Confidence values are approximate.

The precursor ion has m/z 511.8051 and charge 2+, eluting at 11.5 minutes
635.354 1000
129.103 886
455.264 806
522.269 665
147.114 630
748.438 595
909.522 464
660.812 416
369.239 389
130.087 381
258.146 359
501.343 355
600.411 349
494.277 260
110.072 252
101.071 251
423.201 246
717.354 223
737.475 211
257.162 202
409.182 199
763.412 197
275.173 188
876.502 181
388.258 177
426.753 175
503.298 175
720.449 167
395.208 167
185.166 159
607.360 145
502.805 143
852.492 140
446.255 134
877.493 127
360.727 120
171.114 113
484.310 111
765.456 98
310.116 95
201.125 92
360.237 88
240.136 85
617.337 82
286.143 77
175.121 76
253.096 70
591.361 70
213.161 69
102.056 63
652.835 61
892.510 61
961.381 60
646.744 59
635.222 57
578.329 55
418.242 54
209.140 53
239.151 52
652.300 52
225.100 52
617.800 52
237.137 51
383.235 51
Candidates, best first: {"IGDHVLLQK": 0.99}
Modifications: none
Chemical formula: C46H79N13O13
Theoretical neutral mass: 1021.5920 Da
Precursor error: +3.5 ppm
Matched intensity: 82%
Bonds covered: 8 of 8
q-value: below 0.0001
Protein: DNA ligase (ligA, A0A8S0XZ62)
Neutral mass: 1021.596 Da
Residues the ladder does not order: none
Fragment assignments:
Imm-Q: 101.071
Imm-H: 110.072
y1-18: 129.103
y1-17: 130.087
y1: 147.114
b2: 171.114
int VL-28: 185.166
int HV-28: 209.140
int VL: 213.161
int DH-28: 225.100
int HV: 237.137
int DH: 253.096
y2-18: 257.162
a3: 258.146
y2: 275.173
b3: 286.143
int GDH: 310.116
y6-17^2: 360.727
y6^2: 369.239
y3: 388.258
a4: 395.208
y7-17^2: 418.242
b4: 423.201
y7^2: 426.753
y8-18^2: 446.255
y8^2: 455.264
y4-17: 484.310
a5: 494.277
y4: 501.343
precursor-18^2: 502.805
precursor-17^2: 503.298
b5: 522.269
y5: 600.411
a6: 607.360
b6: 635.354
y6-17: 720.449
y6: 737.475
b7: 748.438
y7: 852.492
b8: 876.502
y8: 909.522

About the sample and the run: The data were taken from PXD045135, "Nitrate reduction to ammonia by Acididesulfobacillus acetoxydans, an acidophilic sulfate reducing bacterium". Taxon: Acididesulfobacillus acetoxydans. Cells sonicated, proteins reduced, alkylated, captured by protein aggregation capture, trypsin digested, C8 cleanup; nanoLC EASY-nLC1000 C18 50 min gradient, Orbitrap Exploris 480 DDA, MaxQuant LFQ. Sample conditions: strain: DSM 29876; material: cells; medium: anoxic basal medium with glycerol and yeast extract; time: mid-exponential phase; treatment: nitrate as electron acceptor (20 mM nitrate). Cleaved with trypsin. Instrument = Orbitrap Exploris 480; fragmentation = HCD.